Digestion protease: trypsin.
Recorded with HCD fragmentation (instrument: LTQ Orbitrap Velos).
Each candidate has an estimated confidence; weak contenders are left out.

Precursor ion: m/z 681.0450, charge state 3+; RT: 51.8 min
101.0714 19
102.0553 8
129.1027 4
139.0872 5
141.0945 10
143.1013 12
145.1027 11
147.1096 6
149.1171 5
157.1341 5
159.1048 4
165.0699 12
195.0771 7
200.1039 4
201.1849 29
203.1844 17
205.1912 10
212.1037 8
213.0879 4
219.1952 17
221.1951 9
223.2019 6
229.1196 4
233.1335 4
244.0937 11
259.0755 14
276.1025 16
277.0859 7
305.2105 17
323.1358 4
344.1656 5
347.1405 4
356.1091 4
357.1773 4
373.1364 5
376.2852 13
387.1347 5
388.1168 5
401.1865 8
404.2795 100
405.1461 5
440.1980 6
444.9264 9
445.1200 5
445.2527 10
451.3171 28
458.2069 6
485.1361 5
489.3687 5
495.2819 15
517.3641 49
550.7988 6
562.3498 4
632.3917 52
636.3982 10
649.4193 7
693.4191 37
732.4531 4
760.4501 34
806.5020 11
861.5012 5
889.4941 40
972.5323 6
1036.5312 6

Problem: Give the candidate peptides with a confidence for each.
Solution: (+304.21)-VIDQEM(+15.99)QAIGGQK(+304.21)
Probability correct: 99%
Lower-ranked matches: none found

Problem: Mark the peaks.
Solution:
404.2795,b1
632.3917,b3
517.3641,b2
889.4941,b5
693.4191,y4
760.4501,b4
451.3171,y1
101.0714,imm Q
305.2105,whole tag
276.1025,internal M(+15.99)Q
259.0755,internal EM(+15.99)-H2O
376.2852,a1
244.0937,internal DQ
806.5020,y5
636.3982,y3
102.0553,imm E
277.0859,internal EM(+15.99)
972.5323,b6-CH4SO
1036.5312,b6
405.1461,internal QEM(+15.99)
387.1347,internal QEM(+15.99)-H2O
373.1364,internal DQE
861.5012,a5
489.3687,a2
229.1196,internal ID
562.3498,y2-NH3
347.1405,internal M(+15.99)QA
200.1039,internal QA
357.1773,internal IDQ
732.4531,a4

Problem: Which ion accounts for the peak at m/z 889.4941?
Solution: m/z 889.4941 is due to b5, that is, the first 5 residues (VIDQE), charge 1+.

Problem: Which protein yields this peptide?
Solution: Probable proline--tRNA ligase, mitochondrial (Pars2, Q5M7W7, Rattus norvegicus), residues 104 to 116.